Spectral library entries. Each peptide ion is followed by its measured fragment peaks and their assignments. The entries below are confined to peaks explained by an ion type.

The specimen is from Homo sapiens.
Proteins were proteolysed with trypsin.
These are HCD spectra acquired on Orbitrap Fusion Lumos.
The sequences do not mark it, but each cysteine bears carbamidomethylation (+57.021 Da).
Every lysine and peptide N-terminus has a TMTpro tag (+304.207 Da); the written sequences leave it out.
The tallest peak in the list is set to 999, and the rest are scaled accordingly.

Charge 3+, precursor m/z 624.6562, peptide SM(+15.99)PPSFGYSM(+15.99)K
120.081	148 <imm. F>
136.076	430 <imm. Y>
305.214	138 <tag ion>
311.198	113 <y3-CH4SO 2+>
343.197	92 <y3 2+>
392.247	241 <b1>
451.320	584 <y1>
475.284	186 <b2-CH4SO>
534.358	164 <y2-CH4SO>
539.282	999 <b2>
598.355	133 <y2>
621.390	348 <y3-CH4SO>
685.388	293 <y3>
820.420	91 <b5>
841.474	122 <y5-CH4SO>
1024.508	106 <b7>
1025.511	134 <b7 M+1>
ID confidence: 99%